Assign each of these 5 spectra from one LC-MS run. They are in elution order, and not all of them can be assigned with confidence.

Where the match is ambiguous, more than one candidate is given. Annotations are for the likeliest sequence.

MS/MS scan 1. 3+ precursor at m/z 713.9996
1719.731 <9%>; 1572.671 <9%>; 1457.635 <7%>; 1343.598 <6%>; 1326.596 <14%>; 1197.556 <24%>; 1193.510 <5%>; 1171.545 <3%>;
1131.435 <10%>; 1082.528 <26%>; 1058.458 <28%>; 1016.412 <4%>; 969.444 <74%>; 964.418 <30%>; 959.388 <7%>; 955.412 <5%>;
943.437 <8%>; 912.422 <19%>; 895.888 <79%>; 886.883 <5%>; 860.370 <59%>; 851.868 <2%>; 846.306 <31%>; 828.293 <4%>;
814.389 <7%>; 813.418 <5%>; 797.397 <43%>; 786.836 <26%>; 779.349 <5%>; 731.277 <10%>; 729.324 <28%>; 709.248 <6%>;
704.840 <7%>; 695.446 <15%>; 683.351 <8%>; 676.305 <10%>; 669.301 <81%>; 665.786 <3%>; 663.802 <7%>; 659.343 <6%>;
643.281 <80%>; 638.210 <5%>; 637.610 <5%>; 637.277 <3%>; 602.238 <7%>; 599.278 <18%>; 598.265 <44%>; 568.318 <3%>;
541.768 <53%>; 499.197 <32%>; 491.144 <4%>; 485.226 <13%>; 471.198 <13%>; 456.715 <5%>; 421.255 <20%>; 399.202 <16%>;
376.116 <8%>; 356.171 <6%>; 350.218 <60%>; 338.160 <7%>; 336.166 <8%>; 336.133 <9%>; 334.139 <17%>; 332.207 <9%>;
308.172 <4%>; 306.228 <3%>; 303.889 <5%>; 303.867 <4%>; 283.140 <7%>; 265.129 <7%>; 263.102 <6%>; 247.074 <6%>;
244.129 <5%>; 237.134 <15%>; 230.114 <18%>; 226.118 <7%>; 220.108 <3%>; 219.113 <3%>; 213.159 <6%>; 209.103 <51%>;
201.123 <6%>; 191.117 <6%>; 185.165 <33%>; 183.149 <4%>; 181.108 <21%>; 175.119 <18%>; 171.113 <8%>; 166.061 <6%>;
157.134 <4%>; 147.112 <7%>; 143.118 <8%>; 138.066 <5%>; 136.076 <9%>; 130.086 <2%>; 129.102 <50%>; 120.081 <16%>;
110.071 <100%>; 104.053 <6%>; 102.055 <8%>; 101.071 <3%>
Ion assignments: nothing assigned
Proposed sequence: unassigned

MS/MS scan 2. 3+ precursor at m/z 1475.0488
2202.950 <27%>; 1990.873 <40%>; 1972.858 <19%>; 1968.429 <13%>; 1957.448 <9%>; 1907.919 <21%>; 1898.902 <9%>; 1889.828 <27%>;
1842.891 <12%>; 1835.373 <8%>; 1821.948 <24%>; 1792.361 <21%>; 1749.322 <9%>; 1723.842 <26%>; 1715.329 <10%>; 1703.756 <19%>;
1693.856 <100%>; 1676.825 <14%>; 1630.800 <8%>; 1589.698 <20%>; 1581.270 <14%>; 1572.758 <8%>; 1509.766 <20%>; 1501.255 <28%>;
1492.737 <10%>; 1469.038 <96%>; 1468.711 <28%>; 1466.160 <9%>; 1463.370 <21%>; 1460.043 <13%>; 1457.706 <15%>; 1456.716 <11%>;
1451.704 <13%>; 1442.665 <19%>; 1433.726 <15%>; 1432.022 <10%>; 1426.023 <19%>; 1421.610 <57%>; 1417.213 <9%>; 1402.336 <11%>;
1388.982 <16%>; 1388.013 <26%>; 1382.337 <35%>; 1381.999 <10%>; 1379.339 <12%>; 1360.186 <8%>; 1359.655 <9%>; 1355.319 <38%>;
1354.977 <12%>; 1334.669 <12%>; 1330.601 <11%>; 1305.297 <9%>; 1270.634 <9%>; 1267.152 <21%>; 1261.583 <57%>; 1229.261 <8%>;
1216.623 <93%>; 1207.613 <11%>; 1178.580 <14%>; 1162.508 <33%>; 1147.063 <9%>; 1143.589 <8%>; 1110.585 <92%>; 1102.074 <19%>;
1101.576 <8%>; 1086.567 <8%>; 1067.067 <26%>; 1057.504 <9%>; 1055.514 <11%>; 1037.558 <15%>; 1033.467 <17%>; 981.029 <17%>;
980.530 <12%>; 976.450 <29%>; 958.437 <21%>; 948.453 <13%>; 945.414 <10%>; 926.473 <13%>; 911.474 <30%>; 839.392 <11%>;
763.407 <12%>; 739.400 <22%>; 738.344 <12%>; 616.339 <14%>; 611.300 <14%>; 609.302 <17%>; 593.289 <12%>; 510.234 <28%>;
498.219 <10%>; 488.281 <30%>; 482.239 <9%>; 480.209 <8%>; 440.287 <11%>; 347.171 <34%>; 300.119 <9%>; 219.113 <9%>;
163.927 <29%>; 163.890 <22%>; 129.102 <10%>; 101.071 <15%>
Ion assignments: imm. Q = 101.071, b2 = 219.113, PDS internal = 300.119, b3 = 347.171, PTIK internal = 440.287, a4 = 482.239, y4 = 488.281, PDSPT internal = 498.219, b4 = 510.234, b5 = 609.302, PDSPTI internal = 611.300, y5 = 616.339, b6 = 738.344, y6 = 763.407, b7 = 839.392, y16^2 = 911.474, y7 = 926.473, b16^2 = 945.414, a8 = 948.453, b8-H2O = 958.437, b8 = 976.450, b9 = 1033.467, y8 = 1055.514, y19^2 = 1067.067, y20-H2O^2 = 1101.576, y20-NH3^2 = 1102.074, y20^2 = 1110.585, b10 = 1162.508, y22-H2O^2 = 1207.613, y22^2 = 1216.623, b11 = 1261.583, y23^2 = 1267.152, y10 = 1270.634, y24^2 = 1360.186, y25^2 = 1417.213, b12 = 1421.610, precursor-H2O^3 = 1468.711, precursor-NH3^3 = 1469.038, y13-NH3 = 1492.737, y27^2 = 1501.255, y13 = 1509.766, y28-NH3^2 = 1572.758, y28^2 = 1581.270, b14 = 1589.698, y29^2 = 1630.800, y15-NH3 = 1676.825, y15 = 1693.856, b15 = 1703.756, y31-NH3^2 = 1715.329, y31^2 = 1723.842, y32^2 = 1792.361, y16 = 1821.948, y33^2 = 1842.891, b16 = 1889.828, y34-NH3^2 = 1898.902, b17-H2O = 1972.858, b17 = 1990.873, b19 = 2202.950
Proposed sequence: AFQYVETHGEVC[Carbamidomethyl]PANWTPDSPTIKPSPAASKEYFQKVNQ picked at isotope +1 99%

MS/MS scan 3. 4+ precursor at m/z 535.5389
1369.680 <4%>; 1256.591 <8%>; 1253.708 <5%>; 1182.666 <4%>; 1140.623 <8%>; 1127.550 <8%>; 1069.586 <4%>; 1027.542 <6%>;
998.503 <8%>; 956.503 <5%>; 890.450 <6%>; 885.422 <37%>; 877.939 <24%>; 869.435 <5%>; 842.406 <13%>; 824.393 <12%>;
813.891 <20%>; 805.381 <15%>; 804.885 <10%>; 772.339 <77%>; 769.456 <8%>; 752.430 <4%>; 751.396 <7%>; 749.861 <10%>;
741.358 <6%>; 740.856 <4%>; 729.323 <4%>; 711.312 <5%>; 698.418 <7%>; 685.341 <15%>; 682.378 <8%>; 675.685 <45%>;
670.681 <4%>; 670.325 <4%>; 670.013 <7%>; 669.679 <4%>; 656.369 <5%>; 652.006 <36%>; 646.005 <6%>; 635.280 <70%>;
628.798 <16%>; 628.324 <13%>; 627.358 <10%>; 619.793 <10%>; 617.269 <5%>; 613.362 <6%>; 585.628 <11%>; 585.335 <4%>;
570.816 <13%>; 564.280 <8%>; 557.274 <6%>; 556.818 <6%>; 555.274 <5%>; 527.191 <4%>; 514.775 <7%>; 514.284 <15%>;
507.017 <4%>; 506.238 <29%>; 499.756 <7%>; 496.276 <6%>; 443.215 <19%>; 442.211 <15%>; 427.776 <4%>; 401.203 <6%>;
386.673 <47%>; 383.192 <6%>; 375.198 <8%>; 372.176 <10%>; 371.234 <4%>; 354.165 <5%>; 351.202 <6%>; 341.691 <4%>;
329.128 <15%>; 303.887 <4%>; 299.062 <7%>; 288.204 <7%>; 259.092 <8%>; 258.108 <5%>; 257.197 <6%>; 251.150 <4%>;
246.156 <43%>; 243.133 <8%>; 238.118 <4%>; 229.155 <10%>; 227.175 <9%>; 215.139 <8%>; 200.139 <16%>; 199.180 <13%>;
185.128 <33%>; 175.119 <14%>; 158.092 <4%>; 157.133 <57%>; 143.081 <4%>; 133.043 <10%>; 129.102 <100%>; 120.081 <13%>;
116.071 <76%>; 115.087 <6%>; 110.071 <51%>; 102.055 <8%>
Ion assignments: imm. E = 102.055, imm. H = 110.071, AA-CO internal = 115.087, AA internal = 143.081, a2 = 157.133, y1-NH3 = 158.092, y1 = 175.119, b2 = 185.128, IL-CO internal = 199.180, AK internal = 200.139, EL-CO internal = 215.139, IL internal = 227.175, EL internal = 243.133, y2 = 246.156, LH internal = 251.150, KK internal = 257.197, QE internal = 258.108, EE internal = 259.092, ELE-H2O internal = 354.165, ELE internal = 372.176, y3 = 375.198, y6^2 = 386.673, y7^2 = 443.215, y8^2 = 499.756, y4 = 506.238, y17^4 = 507.017, HEME internal = 527.191, y9-H2O^2 = 555.274, y9^2 = 564.280, b10^2 = 570.816, y14^3 = 585.628, y5-H2O = 617.269, y10-H2O^2 = 619.793, b11^2 = 627.358, y15^3 = 628.324, y10^2 = 628.798, y5 = 635.280, y16^3 = 652.006, y17^3 = 675.685, y11^2 = 685.341, y12-H2O^2 = 740.856, y12-H2O^2+i = 741.358, y12^2 = 749.861, b13^2 = 752.430, b7 = 769.456, y6 = 772.339, y13-H2O^2 = 804.885, y13-NH3^2 = 805.381, y13^2 = 813.891, y14^2 = 877.939, y7 = 885.422, y8 = 998.503, y9 = 1127.550, b10 = 1140.623, b11 = 1253.708, y10 = 1256.591, y11 = 1369.680
Proposed sequence: LAAKKQELEEILHEMEAR picked at isotope +1 99%

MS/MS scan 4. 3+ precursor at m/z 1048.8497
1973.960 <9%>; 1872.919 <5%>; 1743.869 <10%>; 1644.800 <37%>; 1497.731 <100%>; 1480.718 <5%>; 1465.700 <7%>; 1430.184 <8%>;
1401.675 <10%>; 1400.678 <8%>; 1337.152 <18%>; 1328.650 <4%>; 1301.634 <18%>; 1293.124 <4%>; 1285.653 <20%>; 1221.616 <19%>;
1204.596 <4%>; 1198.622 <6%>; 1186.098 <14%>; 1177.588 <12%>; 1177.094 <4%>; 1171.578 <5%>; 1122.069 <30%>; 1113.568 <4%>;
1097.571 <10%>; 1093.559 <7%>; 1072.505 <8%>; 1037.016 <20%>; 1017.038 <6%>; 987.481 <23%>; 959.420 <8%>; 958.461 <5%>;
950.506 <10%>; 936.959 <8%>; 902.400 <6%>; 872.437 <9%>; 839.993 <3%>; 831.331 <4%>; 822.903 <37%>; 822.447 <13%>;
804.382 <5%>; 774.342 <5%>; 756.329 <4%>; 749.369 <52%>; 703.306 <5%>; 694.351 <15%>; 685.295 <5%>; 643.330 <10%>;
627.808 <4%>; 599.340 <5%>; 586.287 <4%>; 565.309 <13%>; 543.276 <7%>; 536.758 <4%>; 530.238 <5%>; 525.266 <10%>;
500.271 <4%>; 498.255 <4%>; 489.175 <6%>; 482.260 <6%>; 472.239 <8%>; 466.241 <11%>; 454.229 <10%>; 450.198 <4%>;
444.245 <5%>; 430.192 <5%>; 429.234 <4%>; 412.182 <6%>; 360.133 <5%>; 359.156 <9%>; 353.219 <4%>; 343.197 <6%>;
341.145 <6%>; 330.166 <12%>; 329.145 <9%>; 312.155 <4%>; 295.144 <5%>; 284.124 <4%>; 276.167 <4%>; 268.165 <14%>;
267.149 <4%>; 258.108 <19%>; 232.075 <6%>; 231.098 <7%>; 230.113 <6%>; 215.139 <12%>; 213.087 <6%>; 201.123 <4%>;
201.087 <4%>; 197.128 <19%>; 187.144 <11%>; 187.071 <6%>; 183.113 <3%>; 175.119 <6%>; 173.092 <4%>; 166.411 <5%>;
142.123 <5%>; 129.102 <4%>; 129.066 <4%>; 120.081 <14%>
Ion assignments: imm. F = 120.081, AG internal = 129.066, TA internal = 173.092, y1 = 175.119, VT-H2O internal = 183.113, GE internal = 187.071, a2 = 187.144, b2-H2O = 197.128, EA internal = 201.087, VT internal = 201.123, PD internal = 213.087, b2 = 215.139, TAG internal = 230.113, TE internal = 231.098, AC[Carbamidomethyl] internal = 232.075, AGE internal = 258.108, b3-H2O = 268.165, y2 = 276.167, VTE-H2O internal = 312.155, AGEA internal = 329.145, VTE internal = 330.166, b4 = 343.197, TAGE internal = 359.156, C[Carbamidomethyl]AQ internal = 360.133, VTEV internal = 429.234, a5 = 444.245, b5-H2O = 454.229, y3 = 466.241, b5 = 472.239, b6-H2O = 525.266, b6 = 543.276, y4 = 565.309, y10^2 = 643.330, b7-H2O = 685.295, y5 = 694.351, b7 = 703.306, y12^2 = 749.369, b8-H2O = 756.329, b8 = 774.342, y6 = 822.447, y13^2 = 822.903, y14^2 = 872.437, b9 = 902.400, y15^2 = 936.959, y7 = 950.506, b10 = 959.420, y16^2 = 987.481, y17^2 = 1037.016, b11 = 1072.505, y18^2 = 1093.559, y8 = 1097.571, y19^2 = 1122.069, b12 = 1171.578, y20-H2O^2 = 1177.094, y20-NH3^2 = 1177.588, y20^2 = 1186.098, y9 = 1198.622, y21^2 = 1221.616, y10 = 1285.653, y22-NH3^2 = 1293.124, y22^2 = 1301.634, y23^2 = 1337.152, y11 = 1400.678, b14 = 1401.675, y25^2 = 1430.184, y26^2 = 1465.700, y12 = 1497.731, y13 = 1644.800, y14 = 1743.869, y15 = 1872.919, y16 = 1973.960
Proposed sequence: LTAGEAC[Carbamidomethyl]AQGLVTEVFPDSTFQKEVW[Trp->Kynurenin]TR 90%

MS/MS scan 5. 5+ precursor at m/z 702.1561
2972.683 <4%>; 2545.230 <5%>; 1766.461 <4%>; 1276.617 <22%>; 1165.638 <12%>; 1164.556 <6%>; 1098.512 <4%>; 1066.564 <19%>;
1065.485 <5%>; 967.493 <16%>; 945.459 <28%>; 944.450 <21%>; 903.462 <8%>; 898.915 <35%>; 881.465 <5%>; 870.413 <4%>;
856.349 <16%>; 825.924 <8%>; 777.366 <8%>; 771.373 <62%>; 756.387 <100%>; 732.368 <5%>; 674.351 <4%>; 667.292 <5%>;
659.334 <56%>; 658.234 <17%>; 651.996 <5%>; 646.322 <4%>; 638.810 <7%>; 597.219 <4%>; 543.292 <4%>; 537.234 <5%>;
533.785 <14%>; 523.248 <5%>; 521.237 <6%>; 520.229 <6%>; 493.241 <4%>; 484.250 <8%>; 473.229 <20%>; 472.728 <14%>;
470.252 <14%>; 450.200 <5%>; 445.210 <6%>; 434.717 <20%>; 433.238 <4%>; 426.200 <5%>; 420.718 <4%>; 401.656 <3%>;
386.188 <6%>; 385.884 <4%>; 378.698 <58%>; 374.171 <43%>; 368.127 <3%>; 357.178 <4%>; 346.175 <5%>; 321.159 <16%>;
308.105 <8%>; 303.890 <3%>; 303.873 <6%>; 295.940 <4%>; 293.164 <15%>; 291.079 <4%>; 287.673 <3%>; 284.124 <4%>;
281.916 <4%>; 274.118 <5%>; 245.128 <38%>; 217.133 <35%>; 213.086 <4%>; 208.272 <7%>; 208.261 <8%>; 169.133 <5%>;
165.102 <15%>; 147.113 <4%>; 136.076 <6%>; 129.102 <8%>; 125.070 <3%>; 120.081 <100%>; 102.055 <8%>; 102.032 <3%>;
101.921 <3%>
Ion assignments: imm. E = 102.055, imm. F = 120.081, y1-H2O = 129.102, imm. Y = 136.076, y1 = 147.113, PF-CO internal = 217.133, PF internal = 245.128, LEN internal = 357.178, M[Oxidation]YG internal = 368.127, PFE internal = 374.171, y7^2 = 378.698, b7^2 = 386.188, b8-NH3^2 = 426.200, y4 = 433.238, b8^2 = 434.717, b9^2 = 484.250, PFEF internal = 521.237, PPEAQ internal = 523.248, b10^2 = 533.785, b5 = 543.292, y11^2 = 638.810, y6 = 659.334, y7 = 756.387, b7 = 771.373, b15^2 = 825.924, y8 = 903.462, b9 = 967.493, b10 = 1066.564, b11 = 1165.638, y11 = 1276.617
Proposed sequence: SAIRDNNPVVVLENELM[Oxidation]YGVPFEFPPEAQSK picked at isotope +1 90%

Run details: The sample derives from Homo sapiens. For digestion, trypsin was used. For these measurements the instrument was Q Exactive and fragmentation was done by HCD.